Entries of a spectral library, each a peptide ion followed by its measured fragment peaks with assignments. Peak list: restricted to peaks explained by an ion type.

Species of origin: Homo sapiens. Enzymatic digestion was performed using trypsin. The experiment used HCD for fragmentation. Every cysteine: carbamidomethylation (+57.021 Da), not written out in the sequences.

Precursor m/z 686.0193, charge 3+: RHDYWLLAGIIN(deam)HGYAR
136.075 [68] (imm. Y)
143.117 [12] (GI-CO internal)
159.091 [19] (imm. W)
171.112 [10] (GI internal)
175.119 [37] (y1+)
242.149 [12] (LAG internal)
302.152 [11] (y5++)
359.665 [11] (y6++)
366.176 [12] (IN(deam)H internal)
379.671 [25] (b5++)
409.194 [11] (b3+)
416.208 [11] (y7++)
436.213 [32] (b6++)
466.238 [22] (y4+)
492.754 [15] (b7++)
528.273 [12] (b8++)
556.786 [12] (b9++)
557.285 [13] (b9++ iso1)
572.257 [20] (b4+)
603.299 [100] (y5+)
718.321 [60] (y6+)
718.871 [9] (b12-NH3++)
730.340 [8] (a5+)
758.334 [58] (b5+)
831.406 [41] (y7+)
843.422 [15] (a6+)
871.417 [65] (b6+)
984.506 [25] (b7+)
1001.514 [31] (y9+)
1072.549 [24] (y10+)
1112.557 [45] (b9+)
1225.649 [11] (b10+)
Chance of being right: 99%